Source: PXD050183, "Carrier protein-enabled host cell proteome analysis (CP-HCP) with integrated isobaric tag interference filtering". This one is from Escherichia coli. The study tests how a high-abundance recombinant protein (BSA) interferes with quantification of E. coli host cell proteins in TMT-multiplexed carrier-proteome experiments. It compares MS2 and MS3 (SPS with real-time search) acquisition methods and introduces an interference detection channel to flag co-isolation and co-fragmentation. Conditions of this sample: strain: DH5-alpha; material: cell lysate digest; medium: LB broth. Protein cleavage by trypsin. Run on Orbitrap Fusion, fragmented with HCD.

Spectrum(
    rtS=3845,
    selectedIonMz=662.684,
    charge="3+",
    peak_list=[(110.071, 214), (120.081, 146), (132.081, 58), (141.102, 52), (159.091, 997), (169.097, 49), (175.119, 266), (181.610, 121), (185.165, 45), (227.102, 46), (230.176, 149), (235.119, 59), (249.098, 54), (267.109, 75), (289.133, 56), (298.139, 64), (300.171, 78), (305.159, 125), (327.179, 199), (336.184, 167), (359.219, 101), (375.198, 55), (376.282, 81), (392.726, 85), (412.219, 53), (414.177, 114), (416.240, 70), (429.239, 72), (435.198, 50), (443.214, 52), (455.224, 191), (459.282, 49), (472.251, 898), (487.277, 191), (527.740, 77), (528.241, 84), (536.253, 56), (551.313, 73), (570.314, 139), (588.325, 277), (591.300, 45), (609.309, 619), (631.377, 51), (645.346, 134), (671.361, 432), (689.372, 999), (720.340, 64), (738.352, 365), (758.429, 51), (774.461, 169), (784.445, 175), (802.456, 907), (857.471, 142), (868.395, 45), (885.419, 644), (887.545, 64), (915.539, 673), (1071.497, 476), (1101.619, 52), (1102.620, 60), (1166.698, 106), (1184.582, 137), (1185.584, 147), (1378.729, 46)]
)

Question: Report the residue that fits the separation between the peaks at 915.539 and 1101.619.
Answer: The spacing of 186.080 matches tryptophan (W), whose residue mass is 186.079.

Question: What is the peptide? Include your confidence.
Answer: [+229.1629]-EGATTLLWFEHPAER
How sure: very strong, 99%

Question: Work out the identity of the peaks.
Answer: b5 689.372, imm. W 159.091, b6 802.456, y4 472.251, b7 915.539, y7 885.419, y5 609.309, y8 1071.497, b5-H2O 671.361, y6 738.352, b4 588.325, y1 175.119, imm. H 110.071, y4-NH3 455.224, b6-H2O 784.445, a6 774.461, y9+i 1185.584, imm. F 120.081, b4-H2O 570.314, y9 1184.582, y5²⁺ 305.159, FEH internal 414.177, y8-NH3²⁺+i 528.241, LW internal 300.171, y8-NH3²⁺ 527.740, EH internal 267.109, PAE internal 298.139, y6-H2O 720.340, a7 887.545, b8+i 1102.620, HP internal 235.119, y8²⁺ 536.253, y3 375.198, EH-H2O internal 249.098, b8 1101.619, PA-CO internal 141.102, y7²⁺ 443.214, EHPA internal 435.198, PA internal 169.097, a3 459.282, y7-NH3 868.395, y5-H2O 591.300

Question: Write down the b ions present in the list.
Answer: b4, b5, b6, b7 and b8.

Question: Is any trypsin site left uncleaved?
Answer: No site was missed.